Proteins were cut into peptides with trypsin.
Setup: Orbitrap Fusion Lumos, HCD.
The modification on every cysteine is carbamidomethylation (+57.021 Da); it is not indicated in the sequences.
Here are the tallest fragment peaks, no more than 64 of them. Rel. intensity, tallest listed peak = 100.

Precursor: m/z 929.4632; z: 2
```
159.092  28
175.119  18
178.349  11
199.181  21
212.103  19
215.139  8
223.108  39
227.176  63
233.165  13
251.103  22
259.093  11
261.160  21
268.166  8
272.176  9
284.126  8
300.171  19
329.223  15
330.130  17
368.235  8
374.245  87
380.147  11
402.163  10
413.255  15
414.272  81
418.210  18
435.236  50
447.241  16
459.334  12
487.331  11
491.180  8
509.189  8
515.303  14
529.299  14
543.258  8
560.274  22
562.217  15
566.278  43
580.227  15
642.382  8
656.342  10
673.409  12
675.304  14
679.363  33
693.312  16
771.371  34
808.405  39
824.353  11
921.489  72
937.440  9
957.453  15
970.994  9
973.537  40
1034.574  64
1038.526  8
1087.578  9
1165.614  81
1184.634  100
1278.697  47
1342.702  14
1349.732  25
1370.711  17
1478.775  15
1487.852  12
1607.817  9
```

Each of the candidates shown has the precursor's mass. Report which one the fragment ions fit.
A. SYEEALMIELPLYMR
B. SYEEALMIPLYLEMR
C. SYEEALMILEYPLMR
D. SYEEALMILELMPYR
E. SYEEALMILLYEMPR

Option D, SYEEALMILELMPYR. The number of matched b and y ions is 16 for A, 15 for B, 17 for C, 19 for D and 17 for E.

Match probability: 99%
Marked peaks: [(175.119, "y1"), (435.236, "y3"), (566.278, "y4"), (679.363, "y5"), (808.405, "y6"), (921.489, "y7"), (1034.574, "y8"), (1165.614, "y9"), (1278.697, "y10"), (1349.732, "y11"), (1478.775, "y12"), (1607.817, "y13"), (251.103, "b2"), (380.147, "b3"), (509.189, "b4"), (580.227, "b5"), (693.312, "b6"), (824.353, "b7"), (937.440, "b8"), (418.210, "y3-NH3"), (491.180, "b4-H2O"), (562.217, "b5-H2O"), (675.304, "b6-H2O"), (223.108, "a2"), (259.093, "EE internal"), (330.130, "EEA internal")]
Another precursor seems to contribute: LLFLWPNPSFIDPAVK (2+), giving b2 227.176, b3 374.245, y4 414.272, b4 487.331, y5 529.299, y6 642.382, b5 673.409, y9 973.537, y10 1087.578, y11 1184.634, y12 1370.711